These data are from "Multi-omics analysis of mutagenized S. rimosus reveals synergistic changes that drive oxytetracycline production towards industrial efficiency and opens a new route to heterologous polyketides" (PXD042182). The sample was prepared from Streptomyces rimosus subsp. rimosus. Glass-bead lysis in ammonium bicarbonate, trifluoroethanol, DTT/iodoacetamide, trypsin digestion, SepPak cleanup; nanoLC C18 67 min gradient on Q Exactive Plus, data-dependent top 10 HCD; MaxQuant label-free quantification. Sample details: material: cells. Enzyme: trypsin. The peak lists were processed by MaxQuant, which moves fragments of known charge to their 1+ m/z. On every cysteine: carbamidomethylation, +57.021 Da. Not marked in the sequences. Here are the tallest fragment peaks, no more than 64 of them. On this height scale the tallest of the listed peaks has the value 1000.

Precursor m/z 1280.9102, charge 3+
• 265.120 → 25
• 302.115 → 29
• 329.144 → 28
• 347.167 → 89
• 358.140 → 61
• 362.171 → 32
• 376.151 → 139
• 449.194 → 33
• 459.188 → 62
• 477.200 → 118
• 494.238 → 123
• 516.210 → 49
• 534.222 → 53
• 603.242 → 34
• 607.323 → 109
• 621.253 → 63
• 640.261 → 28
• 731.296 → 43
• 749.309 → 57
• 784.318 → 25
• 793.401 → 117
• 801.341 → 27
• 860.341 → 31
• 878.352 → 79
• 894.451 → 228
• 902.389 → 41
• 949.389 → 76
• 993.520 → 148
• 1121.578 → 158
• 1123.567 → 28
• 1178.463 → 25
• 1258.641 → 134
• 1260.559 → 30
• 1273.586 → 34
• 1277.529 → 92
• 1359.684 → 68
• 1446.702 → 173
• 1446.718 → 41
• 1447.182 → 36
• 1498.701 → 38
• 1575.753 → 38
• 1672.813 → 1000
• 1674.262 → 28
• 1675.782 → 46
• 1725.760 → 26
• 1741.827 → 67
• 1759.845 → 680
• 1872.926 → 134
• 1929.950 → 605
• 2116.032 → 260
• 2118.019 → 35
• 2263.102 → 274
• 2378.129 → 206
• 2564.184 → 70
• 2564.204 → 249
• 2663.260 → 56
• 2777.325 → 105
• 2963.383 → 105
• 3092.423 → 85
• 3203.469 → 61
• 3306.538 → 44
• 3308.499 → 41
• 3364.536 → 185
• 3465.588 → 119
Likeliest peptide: DPYTGSQEADNVWDFWGLSPESTHQVTWLFGDR
How sure: very strong
Molecular formula: C174H238N44O56; Calculated mass: 3839.7128 Da; Explained intensity: 90%; Bonds covered: 28 of 32; Species: Streptomyces rimosus; Observed mass: 3839.709 Da; Order taken from the database: D1-Y3, G31-R33
Peak labels: 347.167 is y3+ | 494.238 is y4+ | 607.323 is y5+ | 793.401 is y6+ | 894.451 is y7+ | 993.520 is y8+ | 1121.578 is y9+ | 1258.641 is y10+ | 1359.684 is y11+ | 1446.718 is y12+ | 1575.753 is y13+ | 1672.813 is y14+ | 1759.845 is y15+ | 1872.926 is y16+ | 1929.950 is y17+ | 2116.032 is y18+ | 2263.102 is y19+ | 2378.129 is y20+ | 2564.204 is y21+ | 2663.260 is y22+ | 2777.325 is y23+ | 2963.383 is y25+ | 3092.423 is y26+ | 3364.536 is y29+ | 3465.588 is y30+ | 376.151 is b3+ | 477.200 is b4+ | 534.222 is b5+ | 621.253 is b6+ | 749.309 is b7+ | 878.352 is b8+ | 949.389 is b9+ | 1178.463 is b11+ | 1277.529 is b12+ | 1674.262 is b29++ | 1741.827 is y15-H2O+ | 3203.469 is y27-NH3+ | 358.140 is b3-H2O+ | 459.188 is b4-H2O+ | 516.210 is b5-H2O+ | 603.242 is b6-H2O+ | 731.296 is b7-H2O+ | 860.341 is b8-H2O+ | 265.120 is internal YT | 302.115 is internal WD | 329.144 is internal QEA | 362.171 is internal PYT